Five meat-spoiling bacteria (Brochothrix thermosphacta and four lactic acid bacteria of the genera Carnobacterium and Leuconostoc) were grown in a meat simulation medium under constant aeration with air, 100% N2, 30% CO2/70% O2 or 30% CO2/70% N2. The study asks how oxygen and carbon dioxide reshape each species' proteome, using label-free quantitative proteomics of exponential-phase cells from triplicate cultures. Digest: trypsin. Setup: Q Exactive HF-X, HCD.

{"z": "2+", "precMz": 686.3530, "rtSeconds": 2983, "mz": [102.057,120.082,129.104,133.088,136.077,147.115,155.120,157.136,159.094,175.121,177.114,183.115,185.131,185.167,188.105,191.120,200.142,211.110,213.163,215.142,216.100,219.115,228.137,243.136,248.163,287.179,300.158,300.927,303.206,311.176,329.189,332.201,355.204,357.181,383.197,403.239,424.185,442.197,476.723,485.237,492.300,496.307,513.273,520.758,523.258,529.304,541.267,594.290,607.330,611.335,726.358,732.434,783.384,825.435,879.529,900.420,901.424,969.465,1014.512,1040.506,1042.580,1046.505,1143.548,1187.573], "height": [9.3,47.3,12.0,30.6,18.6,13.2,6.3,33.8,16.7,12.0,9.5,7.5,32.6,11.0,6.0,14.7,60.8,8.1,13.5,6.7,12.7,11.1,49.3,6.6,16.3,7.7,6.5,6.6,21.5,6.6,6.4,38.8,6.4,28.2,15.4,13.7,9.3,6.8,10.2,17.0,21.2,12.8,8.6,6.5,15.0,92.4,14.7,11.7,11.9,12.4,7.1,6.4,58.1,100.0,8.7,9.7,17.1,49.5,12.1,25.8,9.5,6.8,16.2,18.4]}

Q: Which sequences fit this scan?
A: AIFAWGDDAHLR (confidence 0.99)

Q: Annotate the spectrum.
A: 120.082 immonium F | 157.136 a2 | 159.094 immonium W | 175.121 y1 | 185.131 b2 | 332.201 b3 | 403.239 b4 | 476.723 y8-NH3++ | 485.237 y8++ | 496.307 y4 | 520.758 y9++ | 594.290 y10++ | 611.335 y5 | 726.358 y6 | 783.384 y7 | 969.465 y8 | 1040.506 y9 | 1187.573 y10

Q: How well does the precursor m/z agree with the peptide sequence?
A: The mass error is +13.3 ppm, as the calculated m/z is 686.3438.